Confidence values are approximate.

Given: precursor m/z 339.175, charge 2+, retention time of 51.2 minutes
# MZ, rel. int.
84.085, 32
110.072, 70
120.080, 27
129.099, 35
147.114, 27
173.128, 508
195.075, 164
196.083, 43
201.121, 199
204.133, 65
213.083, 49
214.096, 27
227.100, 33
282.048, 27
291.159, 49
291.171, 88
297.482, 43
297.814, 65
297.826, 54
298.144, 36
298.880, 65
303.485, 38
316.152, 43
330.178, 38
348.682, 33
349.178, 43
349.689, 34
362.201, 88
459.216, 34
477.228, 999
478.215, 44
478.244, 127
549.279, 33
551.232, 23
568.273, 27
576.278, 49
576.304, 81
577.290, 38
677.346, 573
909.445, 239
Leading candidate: TVDASGK
Chance of being right: 0.99
Modifications: none
Molecular formula: C27H48N8O12
Calculated monoisotopic mass: 676.3392 Da
Explained intensity: 65%
Protein: LPP20 lipoprotein (lpp20, P0A0V0)
Species: Helicobacter pylori
Order not fixed by the main ion series: none
Assignments:
ion	m/z
y1	147.114
a2	173.128
b2	201.121
y2	204.133
y3	291.171
b3-H2O	298.144
b3	316.152
prec-H2O++	330.178
y4	362.201
y5-H2O	459.216
y5	477.228
y6	576.304
prec	677.346

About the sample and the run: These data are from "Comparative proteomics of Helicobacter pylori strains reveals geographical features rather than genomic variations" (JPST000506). Sample details: organism: Helicobacter pylori. Proteins were digested with trypsin.